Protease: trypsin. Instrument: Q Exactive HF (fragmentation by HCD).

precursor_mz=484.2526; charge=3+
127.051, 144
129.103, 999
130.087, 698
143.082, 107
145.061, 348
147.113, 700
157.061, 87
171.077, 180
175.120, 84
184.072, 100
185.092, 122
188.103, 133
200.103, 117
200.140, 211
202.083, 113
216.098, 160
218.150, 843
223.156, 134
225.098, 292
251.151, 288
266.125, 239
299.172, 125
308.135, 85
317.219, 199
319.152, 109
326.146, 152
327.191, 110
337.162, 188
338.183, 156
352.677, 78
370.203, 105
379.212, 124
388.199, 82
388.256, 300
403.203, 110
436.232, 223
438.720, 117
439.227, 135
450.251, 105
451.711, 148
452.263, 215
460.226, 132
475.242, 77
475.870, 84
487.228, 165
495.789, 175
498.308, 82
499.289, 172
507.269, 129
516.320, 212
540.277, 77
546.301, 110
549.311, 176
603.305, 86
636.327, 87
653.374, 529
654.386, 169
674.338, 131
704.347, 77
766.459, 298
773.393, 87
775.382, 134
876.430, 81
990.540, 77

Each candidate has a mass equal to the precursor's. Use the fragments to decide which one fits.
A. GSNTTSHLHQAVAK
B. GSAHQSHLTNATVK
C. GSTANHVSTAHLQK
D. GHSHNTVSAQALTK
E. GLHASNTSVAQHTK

The answer is GSNTTSHLHQAVAK, option A. Matching the b and y ions to the spectrum gives 12 for A, 4 for B, 3 for C, 1 for D and 3 for E.

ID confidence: 99%
Peaks accounted for: b2-18 127.051; y1-18 129.103; y1-17 130.087; b2 145.061; y1 147.113; int(SN-18) 184.072; int(NT-28) 188.103; int(QA) 200.103; y2-18 200.140; int(SN) 202.083; int(NT) 216.098; y2 218.150; int(HL-28) 223.156; int(SH) 225.098; int(HL) 251.151; int(HQ) 266.125; int(QAV) 299.172; int(TSH-18) 308.135; y3 317.219; int(TSH) 326.146; y6^2+ 327.191; int(HQA) 337.162; int(SHL) 338.183; int(LHQ) 379.212; y4 388.256; y12^3+ 436.232; int(TSHL) 439.227; y8^2+ 452.263; int(SHLH) 475.242; y5-17 499.289; y5 516.320; y10^2+ 546.301; y6 653.374; y7 766.459; y9 990.540